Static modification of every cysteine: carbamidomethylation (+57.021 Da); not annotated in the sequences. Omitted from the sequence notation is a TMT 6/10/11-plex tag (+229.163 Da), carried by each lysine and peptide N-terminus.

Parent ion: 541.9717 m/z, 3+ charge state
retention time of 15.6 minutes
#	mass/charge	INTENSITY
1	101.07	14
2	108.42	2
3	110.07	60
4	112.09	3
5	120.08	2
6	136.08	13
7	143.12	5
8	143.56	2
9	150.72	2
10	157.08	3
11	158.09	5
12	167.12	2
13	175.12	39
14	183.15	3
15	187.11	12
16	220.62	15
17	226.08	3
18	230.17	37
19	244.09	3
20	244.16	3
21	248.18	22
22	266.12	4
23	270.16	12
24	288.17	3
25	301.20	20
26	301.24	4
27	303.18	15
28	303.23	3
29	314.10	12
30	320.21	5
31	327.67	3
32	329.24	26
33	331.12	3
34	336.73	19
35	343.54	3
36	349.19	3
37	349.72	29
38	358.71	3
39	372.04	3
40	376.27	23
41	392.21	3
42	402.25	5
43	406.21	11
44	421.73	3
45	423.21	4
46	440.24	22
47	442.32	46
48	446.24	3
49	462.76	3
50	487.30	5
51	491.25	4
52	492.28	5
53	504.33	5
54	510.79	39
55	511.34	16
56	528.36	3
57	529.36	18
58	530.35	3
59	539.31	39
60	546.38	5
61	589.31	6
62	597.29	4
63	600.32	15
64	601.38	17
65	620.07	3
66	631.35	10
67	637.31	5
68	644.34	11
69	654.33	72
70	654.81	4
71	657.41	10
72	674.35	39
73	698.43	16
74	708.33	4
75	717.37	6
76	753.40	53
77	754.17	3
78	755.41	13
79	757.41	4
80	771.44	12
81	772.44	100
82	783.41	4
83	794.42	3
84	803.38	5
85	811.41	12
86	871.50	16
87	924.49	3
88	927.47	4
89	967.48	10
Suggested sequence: VISQDVVDVHQR
Match probability: 99%
Mass error: -0.6 ppm
Intensity explained: 58%
Bond coverage: 11 of 11
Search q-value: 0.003
Order taken from the database: none
Peak labels: 175.12 y1 | 303.18 y2 | 440.24 y3 | 220.62 y3++ | 539.31 y4 | 270.16 y4++ | 654.33 y5 | 327.67 y5++ | 753.40 y6 | 967.48 y8 | 329.24 b1 | 442.32 b2 | 529.36 b3 | 657.41 b4 | 772.44 b5 | 871.50 b6 | 158.09 y1-NH3 | 423.21 y3-NH3 | 637.31 y5-NH3 | 511.34 b3-H2O | 755.41 b5-NH3 | 301.24 a1 | 244.09 int(QD) | 266.12 int(HQ) | 331.12 int(SQD) | 101.07 imm(Q) | 110.07 imm(H) | 112.09 imm(R-NH3) | 230.17 intact tag

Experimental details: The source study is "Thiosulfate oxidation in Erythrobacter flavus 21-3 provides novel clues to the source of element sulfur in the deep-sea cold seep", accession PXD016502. Sampled organism(s): Qipengyuania flava. Experimental condition: strain: 21-3; genome: CP032228; material: cells; genotype: wild type; medium: 2216E marine broth in artificial seawater. Digestion protease: trypsin. The fragmentation method was HCD, and the measurements were made on Q Exactive Plus.